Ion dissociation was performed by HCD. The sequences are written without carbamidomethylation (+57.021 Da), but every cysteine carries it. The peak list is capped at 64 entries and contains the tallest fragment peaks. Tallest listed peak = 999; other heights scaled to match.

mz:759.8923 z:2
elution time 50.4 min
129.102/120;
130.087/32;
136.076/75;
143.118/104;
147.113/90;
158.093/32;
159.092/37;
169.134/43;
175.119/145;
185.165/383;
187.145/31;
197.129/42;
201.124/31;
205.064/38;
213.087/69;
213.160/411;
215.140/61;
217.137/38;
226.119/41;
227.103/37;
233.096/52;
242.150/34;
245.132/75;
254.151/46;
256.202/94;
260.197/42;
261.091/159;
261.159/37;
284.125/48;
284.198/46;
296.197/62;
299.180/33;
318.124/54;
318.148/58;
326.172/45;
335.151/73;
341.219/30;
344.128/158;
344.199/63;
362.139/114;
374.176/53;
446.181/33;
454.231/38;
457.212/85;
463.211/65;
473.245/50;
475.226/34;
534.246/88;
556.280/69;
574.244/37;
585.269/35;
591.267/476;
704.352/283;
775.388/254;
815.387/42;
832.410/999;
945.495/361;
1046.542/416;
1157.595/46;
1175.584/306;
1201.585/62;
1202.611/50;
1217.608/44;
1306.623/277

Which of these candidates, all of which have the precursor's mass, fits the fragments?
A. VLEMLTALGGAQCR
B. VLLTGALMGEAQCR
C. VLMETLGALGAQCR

Answer: C
The b and y ions that match come to 10 for A, 6 for B and 15 for C.

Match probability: 99%
Marked peaks: y1 (175.119); y2 (335.151); y3 (463.211); y4 (534.246); y5 (591.267); y6 (704.352); y7 (775.388); y8 (832.410); y9 (945.495); y10 (1046.542); y11 (1175.584); y12 (1306.623); b2 (213.160); b3 (344.199); b4 (473.245); y1-NH3 (158.093); y2-NH3 (318.124); y3-NH3 (446.181); y5-NH3 (574.244); y8-NH3 (815.387); b5-H2O (556.280); a2 (185.165); internal TL-CO (187.145); internal TL-H2O (197.129); internal TL (215.140); internal LM-CO (217.137); internal ME-CO (233.096); internal LGA (242.150); internal LM (245.132); internal ME (261.091); internal MET-H2O (344.128); internal MET (362.139); internal LME (374.176); internal LMET (475.226)